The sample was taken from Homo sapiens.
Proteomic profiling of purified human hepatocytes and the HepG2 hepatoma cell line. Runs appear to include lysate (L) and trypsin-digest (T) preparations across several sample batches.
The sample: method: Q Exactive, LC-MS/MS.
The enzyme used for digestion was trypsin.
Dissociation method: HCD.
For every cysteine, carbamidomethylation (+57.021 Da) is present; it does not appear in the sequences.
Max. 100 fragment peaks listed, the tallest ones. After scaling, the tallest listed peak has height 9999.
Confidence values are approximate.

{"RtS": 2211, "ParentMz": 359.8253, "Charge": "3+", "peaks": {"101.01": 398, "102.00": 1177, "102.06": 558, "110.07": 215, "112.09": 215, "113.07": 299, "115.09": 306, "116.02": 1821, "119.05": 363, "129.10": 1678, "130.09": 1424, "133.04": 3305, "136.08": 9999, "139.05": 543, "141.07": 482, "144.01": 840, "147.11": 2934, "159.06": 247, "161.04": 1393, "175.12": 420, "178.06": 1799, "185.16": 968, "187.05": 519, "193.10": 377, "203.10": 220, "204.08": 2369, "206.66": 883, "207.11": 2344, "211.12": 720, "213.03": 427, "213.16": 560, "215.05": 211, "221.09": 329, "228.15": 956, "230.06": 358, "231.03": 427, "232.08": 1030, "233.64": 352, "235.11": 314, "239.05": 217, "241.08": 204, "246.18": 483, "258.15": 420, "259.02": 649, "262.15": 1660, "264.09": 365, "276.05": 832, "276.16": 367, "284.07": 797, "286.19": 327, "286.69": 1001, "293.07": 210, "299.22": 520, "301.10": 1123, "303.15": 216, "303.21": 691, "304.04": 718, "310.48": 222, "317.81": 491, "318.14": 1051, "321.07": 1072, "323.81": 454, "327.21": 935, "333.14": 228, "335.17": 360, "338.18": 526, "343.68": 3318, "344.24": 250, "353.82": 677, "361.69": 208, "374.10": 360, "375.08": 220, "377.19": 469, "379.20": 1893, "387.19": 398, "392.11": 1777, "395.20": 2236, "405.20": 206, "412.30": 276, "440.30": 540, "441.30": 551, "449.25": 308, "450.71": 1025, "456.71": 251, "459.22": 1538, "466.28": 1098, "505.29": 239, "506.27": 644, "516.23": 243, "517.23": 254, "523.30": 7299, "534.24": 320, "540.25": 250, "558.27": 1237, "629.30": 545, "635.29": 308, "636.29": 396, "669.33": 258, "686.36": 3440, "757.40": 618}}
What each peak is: 112.09 R-NH3 immonium, 129.10 y1-H2O, 130.09 y1-NH3, 133.04 a1, 136.08 Y immonium, 147.11 y1, 193.10 int(YG-CO), 204.08 int(CA-CO), 207.11 int(AY-CO), 221.09 int(YG), 232.08 int(CA), 233.64 y3++, 235.11 int(AY), 262.15 y4++, 286.19 y2-NH3, 293.07 a2, 303.21 y2, 321.07 b2, 335.17 y5-NH3++, 343.68 y5++, 353.82 parent-H2O+++, 374.10 b3-H2O, 377.19 int(GYR), 379.20 y6++, 392.11 b3, 449.25 y3-NH3, 450.71 y7-NH3++, 459.22 y7++, 466.28 y3, 505.29 y4-H2O, 506.27 y4-NH3, 523.30 y4, 540.25 int(YGYR), 669.33 y5-NH3, 686.36 y5, 757.40 y6
First choice: CCAYGYRK
Confidence: 99%
Calculated monoisotopic mass: 1076.4532 Da
Explained intensity: 60%
Backbone bonds with an ion: 7 of 7
Stretches of unproven order: none